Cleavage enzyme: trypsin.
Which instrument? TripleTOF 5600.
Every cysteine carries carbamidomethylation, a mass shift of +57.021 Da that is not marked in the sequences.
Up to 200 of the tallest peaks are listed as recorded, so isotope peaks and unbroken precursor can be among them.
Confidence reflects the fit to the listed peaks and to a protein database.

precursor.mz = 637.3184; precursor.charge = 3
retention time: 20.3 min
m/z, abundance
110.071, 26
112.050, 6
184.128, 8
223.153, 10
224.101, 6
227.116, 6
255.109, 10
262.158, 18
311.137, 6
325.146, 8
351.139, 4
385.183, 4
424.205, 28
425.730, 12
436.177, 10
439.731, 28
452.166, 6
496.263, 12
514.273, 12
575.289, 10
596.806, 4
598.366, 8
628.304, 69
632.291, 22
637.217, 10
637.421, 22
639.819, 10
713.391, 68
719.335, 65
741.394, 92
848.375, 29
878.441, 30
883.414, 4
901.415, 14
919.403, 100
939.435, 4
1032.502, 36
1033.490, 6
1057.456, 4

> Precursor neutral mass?
It comes to 1908.933 Da, via (m/z − 1.00728) × 3.

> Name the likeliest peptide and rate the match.
DRLENIHIAESGPSESR, probability 0.99

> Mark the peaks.
imm H	110.071
b2-NH3	255.109
b7 2+	439.731
b8 2+	496.263
y5	575.289
b5	628.304
y6	632.291
b11 2+	639.819
a6	713.391
y7	719.335
b6	741.394
y8	848.375
b7	878.441
y9-H2O	901.415
y9	919.403
y10	1032.502

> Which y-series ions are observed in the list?
y5, y6, y7, y8, y9 and y10.

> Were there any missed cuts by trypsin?
The chain stayed uncut after R2, which makes 1.